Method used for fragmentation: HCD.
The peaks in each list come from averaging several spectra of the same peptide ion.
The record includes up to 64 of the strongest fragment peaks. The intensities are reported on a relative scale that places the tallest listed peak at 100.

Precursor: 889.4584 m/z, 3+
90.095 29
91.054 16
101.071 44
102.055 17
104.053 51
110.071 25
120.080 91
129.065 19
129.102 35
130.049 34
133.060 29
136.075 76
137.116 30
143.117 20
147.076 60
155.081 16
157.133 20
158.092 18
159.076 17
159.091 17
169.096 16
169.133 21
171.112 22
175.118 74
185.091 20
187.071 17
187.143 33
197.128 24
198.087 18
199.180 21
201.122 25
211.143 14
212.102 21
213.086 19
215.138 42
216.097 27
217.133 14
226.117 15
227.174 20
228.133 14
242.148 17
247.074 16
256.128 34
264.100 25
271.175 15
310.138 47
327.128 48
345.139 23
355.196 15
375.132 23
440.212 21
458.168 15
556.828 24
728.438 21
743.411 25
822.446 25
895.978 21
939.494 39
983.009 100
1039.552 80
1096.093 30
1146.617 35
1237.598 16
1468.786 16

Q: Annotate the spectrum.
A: 101.07 = Imm-Q | 102.06 = Imm-E | 104.05 = Imm-M | 120.08 = Imm-F | 158.09 = y1-NH3 | 175.12 = y1 | 247.07 = b2 | 256.13 = GTP internal | 271.18 = y2-NH3 | 327.13 = N(+0.98)QT-H2O internal | 345.14 = N(+0.98)QT internal | 375.13 = b3 | 458.17 = b4-H2O | 556.83 = y10^2 | 728.44 = y7 | 743.41 = y13^2 | 822.45 = y15^2 | 895.98 = y16^2 | 939.49 = y17^2 | 983.01 = y18^2 | 1039.55 = y19^2 | 1096.09 = y20^2 | 1146.62 = y21^2 | 1468.79 = y13-NH3

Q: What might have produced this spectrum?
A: MN(+0.98)QTLLSSFGTPFERVENALAALR
Estimated confidence: 0.99

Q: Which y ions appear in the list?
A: y1, y7, y10, y13, y15, y16, y17, y18, y19, y20 and y21.

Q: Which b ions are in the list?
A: b2 and b3.

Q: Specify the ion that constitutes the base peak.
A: The ion y18^2 accounts for m/z 983.009: the last 18 residues (SSFGTPFERVENALAALR), charge 2+.

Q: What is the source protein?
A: 3,4-dihydroxy-2-butanone 4-phosphate synthase (ribB, P0A7J0), residues 1 to 24.